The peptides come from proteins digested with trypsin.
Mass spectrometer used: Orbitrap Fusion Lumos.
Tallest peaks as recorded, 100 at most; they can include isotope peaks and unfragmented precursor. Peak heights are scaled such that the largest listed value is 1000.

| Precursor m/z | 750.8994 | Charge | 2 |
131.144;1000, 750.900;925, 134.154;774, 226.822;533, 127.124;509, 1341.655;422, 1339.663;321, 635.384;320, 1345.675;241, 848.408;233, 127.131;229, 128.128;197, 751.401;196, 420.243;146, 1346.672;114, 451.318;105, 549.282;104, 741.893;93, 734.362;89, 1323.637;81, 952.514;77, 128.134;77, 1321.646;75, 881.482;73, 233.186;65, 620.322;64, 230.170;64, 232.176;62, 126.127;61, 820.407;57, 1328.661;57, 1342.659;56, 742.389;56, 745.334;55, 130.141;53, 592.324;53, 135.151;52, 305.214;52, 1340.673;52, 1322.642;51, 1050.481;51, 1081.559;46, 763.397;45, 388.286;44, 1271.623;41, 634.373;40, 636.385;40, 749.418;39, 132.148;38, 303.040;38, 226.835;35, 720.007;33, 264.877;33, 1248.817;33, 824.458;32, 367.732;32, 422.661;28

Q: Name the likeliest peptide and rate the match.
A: [TMTpro]-DEAGGNW[Oxidation]K[TMTpro]
Assignment confidence: 0.90

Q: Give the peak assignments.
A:
ion	m/z
reporter	126.127
reporter	127.124
reporter	127.131
reporter	128.128
reporter	128.134
reporter	130.141
reporter	131.144
reporter	132.148
reporter	134.154
reporter	135.151
cleaved tag	305.214
b1	420.243
y1	451.318
b2	549.282
a3	592.324
b3	620.322
y2-18	635.384
y2-18+i	636.385
b5	734.362
prec-18^2	741.893
prec-18^2+i	742.389
prec^2	750.900
prec^2+i	751.401
a6	820.407
y4	824.458
b6	848.408
y5	881.482
y6	952.514
b7	1050.481
y7	1081.559

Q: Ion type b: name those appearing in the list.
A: b1, b2, b3, b5, b6 and b7.

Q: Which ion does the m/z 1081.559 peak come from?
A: That's y7 at m/z 1081.559, in other words the last 7 residues (EAGGNWK), charge 1+.